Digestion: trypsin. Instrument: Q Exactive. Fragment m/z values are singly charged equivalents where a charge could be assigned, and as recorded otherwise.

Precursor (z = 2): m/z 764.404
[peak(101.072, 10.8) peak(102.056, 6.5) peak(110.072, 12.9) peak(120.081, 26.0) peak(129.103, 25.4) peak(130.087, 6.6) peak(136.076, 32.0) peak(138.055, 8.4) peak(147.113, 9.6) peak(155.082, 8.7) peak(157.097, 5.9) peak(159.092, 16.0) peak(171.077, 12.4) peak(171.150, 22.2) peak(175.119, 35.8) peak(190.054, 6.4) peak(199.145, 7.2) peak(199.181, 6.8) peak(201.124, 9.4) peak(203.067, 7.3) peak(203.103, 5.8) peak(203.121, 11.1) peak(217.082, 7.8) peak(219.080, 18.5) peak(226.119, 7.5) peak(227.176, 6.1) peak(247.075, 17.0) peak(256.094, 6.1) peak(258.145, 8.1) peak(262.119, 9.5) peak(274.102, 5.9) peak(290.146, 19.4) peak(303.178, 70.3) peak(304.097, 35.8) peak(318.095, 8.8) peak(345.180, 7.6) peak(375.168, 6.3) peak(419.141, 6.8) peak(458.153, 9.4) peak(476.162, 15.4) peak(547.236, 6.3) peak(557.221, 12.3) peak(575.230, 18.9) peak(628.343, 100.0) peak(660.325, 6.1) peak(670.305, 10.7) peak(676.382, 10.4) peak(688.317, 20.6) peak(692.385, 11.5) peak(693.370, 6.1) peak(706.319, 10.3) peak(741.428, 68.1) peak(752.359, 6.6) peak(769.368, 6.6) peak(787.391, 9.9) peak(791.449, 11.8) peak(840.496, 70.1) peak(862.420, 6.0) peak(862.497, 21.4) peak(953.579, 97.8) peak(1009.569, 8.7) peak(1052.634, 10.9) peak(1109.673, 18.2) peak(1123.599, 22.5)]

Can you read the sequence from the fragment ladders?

Charge 2+ and m/z 764.404 put the neutral mass of the precursor at 1526.793 Da.

We read the y series from the C-terminus, starting from water plus a proton (19.018):
y1 175.119: +156.101 = R
y2 303.178: +128.059 = Q
y(n) 628.343: +325.165 = an unread stretch
y(n) 741.428: +113.085 = L/I
y(n) 840.496: +99.068 = V
y(n) 953.579: +113.083 = L/I
y(n) 1109.673: +156.094 = a gap that could be R, or G + V
What remains between the final y ion and the whole peptide (MH+)? 418.13 = an unread stretch

From a start of one proton (1.007), the b ions read from the N-terminal end:
b2 203.067: +202.060 = a gap that could be A + M, or D + S
b3 318.095: +115.028 = D
b4 419.141: +101.046 = T
b5 476.162: +57.021 = G
b6 575.230: +99.068 = V
b7 688.317: +113.087 = L/I
b8 787.391: +99.074 = V

These singly charged ions give only part of the sequence: [202.060]DTGVLVL[325.165]QR. Read L as L or I.

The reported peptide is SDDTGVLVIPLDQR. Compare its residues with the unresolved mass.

The gap of 202.060 is SD, calculated 202.059.
The gap of 325.165 is PLD, calculated 325.164.
The whole peptide comes to 1526.794 Da, against 1526.793 measured.

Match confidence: 0.99
Labelled peaks: y5 at 628.343; y8 at 953.579; y2 at 303.178; y7 at 840.496; y6 at 741.428; y1 at 175.119; int(GV-CO) at 129.103; b7 at 688.317; b6 at 575.230; y10 at 1109.673; b5 at 476.162; b6-H2O at 557.221; immonium Q at 101.072; b7-H2O at 670.305; b8 at 787.391; b5-H2O at 458.153; b3 at 318.095; int(TGV) at 258.145; int(DT) at 217.082; b2 at 203.067; b4 at 419.141; b8-H2O at 769.368; a6 at 547.236; a7 at 660.325; int(DTG-H2O) at 256.094; int(DTG) at 274.102; int(GV) at 157.097